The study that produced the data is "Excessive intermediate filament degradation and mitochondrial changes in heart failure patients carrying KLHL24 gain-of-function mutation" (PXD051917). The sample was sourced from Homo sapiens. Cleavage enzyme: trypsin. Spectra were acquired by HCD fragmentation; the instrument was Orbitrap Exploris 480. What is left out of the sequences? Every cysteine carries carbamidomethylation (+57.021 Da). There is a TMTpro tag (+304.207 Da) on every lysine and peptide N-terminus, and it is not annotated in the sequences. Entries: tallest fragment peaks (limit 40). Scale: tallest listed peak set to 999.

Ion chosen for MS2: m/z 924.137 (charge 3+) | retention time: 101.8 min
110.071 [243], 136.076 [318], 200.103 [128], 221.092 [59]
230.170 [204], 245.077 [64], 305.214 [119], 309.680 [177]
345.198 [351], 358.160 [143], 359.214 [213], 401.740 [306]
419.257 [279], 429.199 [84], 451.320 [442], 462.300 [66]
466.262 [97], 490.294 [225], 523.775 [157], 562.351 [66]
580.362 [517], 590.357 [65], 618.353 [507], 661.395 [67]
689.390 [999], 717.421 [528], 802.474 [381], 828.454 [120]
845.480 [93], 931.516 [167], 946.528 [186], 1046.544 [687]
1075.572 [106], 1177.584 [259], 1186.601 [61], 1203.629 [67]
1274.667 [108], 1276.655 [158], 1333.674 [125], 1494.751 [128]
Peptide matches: {"NAQAIEDMVGYAQETQHEK": "firm"}
Mods: only the fixed ones | Chemical formula: C106[13C]14H190N28[15N]4O40S | Intensity explained: 86% | Bond coverage: 18 of 18 | Source protein: 26S proteasome non-ATPase regulatory subunit 1 (PSMD1, Q99460) | Position in protein: 525-543 | Taxon: Homo sapiens | Measured neutral mass: 2769.389 Da | Residues whose order the peaks leave open: none
Marked peaks: 110.071 (imm. H), 136.076 (imm. Y), 200.103 (int(AQ)), 221.092 (int(GY)), 245.077 (int(ED)), 305.214 (tag ion), 358.160 (int(IED)), 359.214 (y3++), 419.257 (b1), 429.199 (int(AIED)), 451.320 (y1), 462.300 (a2), 490.294 (b2), 562.351 (y2-H2O), 580.362 (y2), 590.357 (a3), 618.353 (b3), 661.395 (a4), 689.390 (b4), 717.421 (y3), 802.474 (b5), 828.454 (y4-NH3), 845.480 (y4), 931.516 (b6), 946.528 (y5), 1046.544 (b7), 1075.572 (y6), 1177.584 (b8), 1186.601 (y7-NH3), 1203.629 (y7), 1274.667 (y8), 1276.655 (b9), 1333.674 (b10), 1494.751 (y10)